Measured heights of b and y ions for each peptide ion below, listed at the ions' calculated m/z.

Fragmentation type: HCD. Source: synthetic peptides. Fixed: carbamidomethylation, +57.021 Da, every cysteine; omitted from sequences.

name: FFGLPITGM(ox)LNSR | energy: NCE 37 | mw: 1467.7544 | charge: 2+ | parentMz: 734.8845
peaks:
175.119;3.7 (y1+)
262.151;2.4 (y2+)
295.144;63.4 (b2+)
352.166;100.0 (b3+)
376.194;2.4 (y3+)
489.278;3.7 (y4+)
502.763;6.1 (y9++)
693.335;6.1 (y6+)
794.383;19.5 (y7+)
907.467;4.9 (y8+)
1004.519;29.3 (y9+)
1174.625;2.4 (y11+)
//

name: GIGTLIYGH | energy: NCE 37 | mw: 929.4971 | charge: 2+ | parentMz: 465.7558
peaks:
156.077;100.0 (y1+)
171.113;27.0 (b2+)
213.098;74.0 (y2+)
228.134;9.0 (b3+)
329.182;11.0 (b4+)
376.162;72.0 (y3+)
489.246;20.0 (y4+)
602.330;12.0 (y5+)
760.399;10.0 (y7+)
//

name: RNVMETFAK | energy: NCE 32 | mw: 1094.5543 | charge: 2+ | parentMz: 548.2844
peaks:
147.113;100.0 (y1+)
218.150;77.0 (y2+)
251.134;2.0 (b4++)
271.151;2.0 (b2+)
315.655;4.0 (b5++)
365.218;18.0 (y3+)
366.179;11.0 (b6++)
370.220;8.0 (b3+)
466.266;20.0 (y4+)
475.232;2.0 (b8++)
501.260;17.0 (b4+)
595.309;4.0 (y5+)
630.303;48.0 (b5+)
726.349;5.0 (y6+)
731.350;79.0 (b6+)
825.417;3.0 (y7+)
878.419;62.0 (b7+)
939.460;4.0 (y8+)
949.456;51.0 (b8+)
//

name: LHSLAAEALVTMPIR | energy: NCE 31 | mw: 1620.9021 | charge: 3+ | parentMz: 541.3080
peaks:
175.119;7.0 (y1+)
193.132;2.0 (y3++)
251.150;7.0 (b2+)
258.652;1.0 (y4++)
338.182;3.0 (b3+)
361.695;5.0 (b7++)
385.256;30.0 (y3+)
397.214;10.0 (b8++)
451.266;2.0 (b4+)
453.756;3.0 (b9++)
516.296;24.0 (y4+)
522.303;7.0 (b5+)
593.341;10.0 (b6+)
617.344;100.0 (y5+)
716.412;46.0 (y6+)
722.383;26.0 (b7+)
793.420;55.0 (b8+)
829.496;9.0 (y7+)
900.534;3.0 (y8+)
906.504;25.0 (b9+)
1005.573;2.0 (b10+)
//

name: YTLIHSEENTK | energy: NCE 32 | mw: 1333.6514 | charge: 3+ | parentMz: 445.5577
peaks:
147.113;12.0 (y1+)
248.160;11.0 (y2+)
265.118;7.0 (b2+)
362.203;8.0 (y3+)
422.693;100.0 (y7++)
479.235;29.0 (y8++)
491.246;10.0 (y4+)
535.777;15.0 (y9++)
586.301;25.0 (y10++)
620.289;13.0 (y5+)
707.321;69.0 (y6+)
844.380;53.0 (y7+)
957.464;14.0 (y8+)
//

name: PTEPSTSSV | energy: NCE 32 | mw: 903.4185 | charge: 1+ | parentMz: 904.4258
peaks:
199.108;8.0 (b2+)
205.118;7.0 (y2+)
292.150;2.0 (y3+)
328.150;23.0 (b3+)
393.198;7.0 (y4+)
425.203;4.0 (b4+)
480.230;3.0 (y5+)
512.235;6.0 (b5+)
577.283;100.0 (y6+)
613.283;7.0 (b6+)
706.325;6.0 (y7+)
//

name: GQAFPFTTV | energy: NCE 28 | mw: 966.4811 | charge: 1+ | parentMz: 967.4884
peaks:
186.087;9.0 (b2+)
219.134;2.0 (y2+)
257.124;29.0 (b3+)
320.182;7.0 (y3+)
404.193;6.0 (b4+)
467.250;2.0 (y4+)
501.246;4.0 (b5+)
564.303;100.0 (y5+)
648.314;6.0 (b6+)
711.371;15.0 (y6+)
749.362;7.0 (b7+)
850.409;3.0 (b8+)
//

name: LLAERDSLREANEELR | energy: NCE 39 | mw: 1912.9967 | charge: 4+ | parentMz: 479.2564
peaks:
175.119;37.0 (y1+)
227.175;7.0 (b2+)
288.203;64.0 (y2+)
406.214;3.0 (y10+++)
417.246;11.0 (y3+)
496.590;14.0 (y12+++)
508.760;3.0 (y8++)
539.604;5.0 (y13+++)
546.288;7.0 (y4+)
563.283;100.0 (y14+++)
565.302;4.0 (y9++)
600.978;79.0 (y15+++)
608.818;32.0 (y10++)
660.331;11.0 (y5+)
666.331;15.0 (y11++)
731.368;15.0 (y6+)
744.382;5.0 (y12++)
785.415;2.0 (b7+)
860.411;13.0 (y7+)
//

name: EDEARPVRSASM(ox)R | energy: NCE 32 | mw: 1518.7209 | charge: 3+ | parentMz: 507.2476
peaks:
175.119;20.0 (y1+)
460.243;100.0 (y8++)
477.244;80.0 (b8++)
567.255;20.0 (y5+)
673.312;40.0 (b12++)
//

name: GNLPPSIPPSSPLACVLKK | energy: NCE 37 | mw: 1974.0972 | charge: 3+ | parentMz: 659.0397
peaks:
147.113;19.0 (y1+)
172.072;100.0 (b2+)
275.208;21.0 (y2+)
285.156;18.0 (b3+)
382.208;2.0 (b4+)
388.292;10.0 (y3+)
464.786;29.0 (y8++)
487.360;6.0 (y4+)
508.302;6.0 (y9++)
600.344;14.0 (y11++)
647.391;18.0 (y5+)
648.871;88.0 (y12++)
679.377;4.0 (b7+)
718.428;37.0 (y6+)
797.455;5.0 (y15++)
831.512;15.0 (y7+)
845.982;15.0 (y16++)
928.565;34.0 (y8+)
1015.597;7.0 (y9+)
1102.629;11.0 (y10+)
1199.682;22.0 (y11+)
1296.734;60.0 (y12+)
//

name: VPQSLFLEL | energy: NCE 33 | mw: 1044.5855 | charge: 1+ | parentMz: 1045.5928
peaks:
197.128;37.5 (b2+)
325.187;49.0 (b3+)
412.219;100.0 (b4+)
521.297;7.3 (y4+)
525.303;84.4 (b5+)
672.372;83.3 (b6+)
785.456;20.8 (b7+)
914.498;18.8 (b8+)
946.524;22.9 (y8+)
//